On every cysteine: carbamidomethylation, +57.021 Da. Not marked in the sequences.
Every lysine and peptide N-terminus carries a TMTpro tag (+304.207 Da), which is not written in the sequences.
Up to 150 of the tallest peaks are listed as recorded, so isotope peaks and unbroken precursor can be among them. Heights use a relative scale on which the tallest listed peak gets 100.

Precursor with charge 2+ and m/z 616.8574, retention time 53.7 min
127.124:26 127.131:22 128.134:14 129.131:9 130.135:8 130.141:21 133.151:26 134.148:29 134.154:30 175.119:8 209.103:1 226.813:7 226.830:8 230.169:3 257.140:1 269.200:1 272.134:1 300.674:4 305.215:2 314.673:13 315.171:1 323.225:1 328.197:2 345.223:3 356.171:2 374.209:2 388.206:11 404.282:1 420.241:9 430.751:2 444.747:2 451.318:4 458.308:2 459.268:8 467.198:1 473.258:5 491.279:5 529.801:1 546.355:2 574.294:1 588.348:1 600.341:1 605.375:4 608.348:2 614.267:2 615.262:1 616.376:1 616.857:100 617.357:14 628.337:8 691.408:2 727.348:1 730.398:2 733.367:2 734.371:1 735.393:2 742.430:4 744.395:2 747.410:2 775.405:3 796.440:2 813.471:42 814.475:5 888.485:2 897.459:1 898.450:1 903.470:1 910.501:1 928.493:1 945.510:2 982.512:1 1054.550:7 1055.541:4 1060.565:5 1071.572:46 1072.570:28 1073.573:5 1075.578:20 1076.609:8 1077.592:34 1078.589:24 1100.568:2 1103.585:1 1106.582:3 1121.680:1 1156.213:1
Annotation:
175.12 → y1 +R
345.22 → y3 +GL
458.31 → y4 +I
605.38 → y5 +F
742.43 → y6 +H
813.47 → y7 +A
420.24 → b1 +D
491.28 → b2 +A
628.34 → b3 +H
775.41 → b4 +F
388.21 → b4²⁺
888.49 → b5 +I
444.75 → b5²⁺
945.51 → b6 +G
473.26 → b6²⁺
529.80 → b7²⁺ +L
328.20 → y3-NH3
588.35 → y5-NH3
796.44 → y7-NH3
600.34 → a3
747.41 → a4
608.35 → prec-NH3²⁺
616.86 → prec²⁺
356.17 → internal AHF
305.22 → cleaved tag
127.12 → reporter ion
127.13 → reporter ion
128.13 → reporter ion
129.13 → reporter ion
130.14 → reporter ion
130.14 → reporter ion
133.15 → reporter ion
134.15 → reporter ion
134.15 → reporter ion
617.36 → prec²⁺ isotope
814.48 → y7 isotope
Assignment: DAHFIGLR
Certainty: 99%
Molecular formula: C50[13C]7H90N14[15N]2O14; Calculated monoisotopic mass: 1231.6998 Da; Explained intensity: 61%; Cleavages seen: 7 of 7; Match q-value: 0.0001

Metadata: The digest was prepared with trypsin. Spectrometer: Orbitrap Fusion Lumos.